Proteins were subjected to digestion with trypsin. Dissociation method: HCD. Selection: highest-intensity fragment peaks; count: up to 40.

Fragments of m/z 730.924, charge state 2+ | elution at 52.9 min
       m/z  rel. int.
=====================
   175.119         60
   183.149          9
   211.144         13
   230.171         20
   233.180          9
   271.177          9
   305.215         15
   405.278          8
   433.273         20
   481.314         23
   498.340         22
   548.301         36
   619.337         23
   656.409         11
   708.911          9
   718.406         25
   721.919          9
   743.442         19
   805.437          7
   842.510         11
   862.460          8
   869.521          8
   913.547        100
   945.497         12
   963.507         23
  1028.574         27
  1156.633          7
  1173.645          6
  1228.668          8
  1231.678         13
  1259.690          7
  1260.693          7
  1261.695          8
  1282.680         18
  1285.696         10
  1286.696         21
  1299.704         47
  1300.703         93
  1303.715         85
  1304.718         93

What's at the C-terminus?
The residue is arginine (R).

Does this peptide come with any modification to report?
Yes. To report: a TMTpro tag on the N-terminus.

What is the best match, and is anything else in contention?
[TMTpro]-QDAVSGTPLLR, 0.99

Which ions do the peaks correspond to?
175.119 y1
183.149 int. PL-CO
211.144 int. PL
271.177 y2-NH3
305.215 whole tag
405.278 a1
433.273 b1
481.314 y4-NH3
498.340 y4
548.301 b2
619.337 b3
656.409 y6
718.406 b4
721.919 p-H2O(2+)
743.442 y7
805.437 b5
842.510 y8
862.460 b6
913.547 y9
945.497 b7-H2O
963.507 b7
1028.574 y10
1173.645 b9

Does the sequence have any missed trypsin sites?
Missed sites: 0.